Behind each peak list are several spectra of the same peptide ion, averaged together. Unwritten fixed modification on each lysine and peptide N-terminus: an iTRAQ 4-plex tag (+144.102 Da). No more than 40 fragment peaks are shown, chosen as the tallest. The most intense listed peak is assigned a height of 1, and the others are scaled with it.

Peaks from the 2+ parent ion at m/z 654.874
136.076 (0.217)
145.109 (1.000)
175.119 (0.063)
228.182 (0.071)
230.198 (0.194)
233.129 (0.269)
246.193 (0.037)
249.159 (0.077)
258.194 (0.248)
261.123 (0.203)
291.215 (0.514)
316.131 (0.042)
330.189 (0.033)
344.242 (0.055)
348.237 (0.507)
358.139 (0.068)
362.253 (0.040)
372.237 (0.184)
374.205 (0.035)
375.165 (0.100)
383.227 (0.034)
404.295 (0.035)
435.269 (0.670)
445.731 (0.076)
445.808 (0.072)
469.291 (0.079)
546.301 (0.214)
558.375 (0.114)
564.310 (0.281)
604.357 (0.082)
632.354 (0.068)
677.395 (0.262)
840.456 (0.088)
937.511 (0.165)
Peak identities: 291.215 [y1], 348.237 [y2], 435.269 [y3], 564.310 [y4], 677.395 [y5], 840.456 [y6], 937.511 [y7], 258.194 [b1], 372.237 [b2], 469.291 [b3], 632.354 [b4], 546.301 [y4-H2O], 230.198 [a1], 344.242 [a2], 604.357 [a4], 233.129 [int(PY-CO)], 261.123 [int(PY)], 374.205 [int(PYI)], 375.165 [int(NPY)], 136.076 [immonium Y], 145.109 [cleaved tag]
Likeliest peptide: LNPYIESGK (0.99)
Theoretical neutral mass: 1307.7329 Da; Matched intensity: 88%; Bond coverage: 8 of 8; Organism: Arabidopsis thaliana

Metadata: Biological source: Arabidopsis thaliana. The spectra were recorded with HCD fragmentation.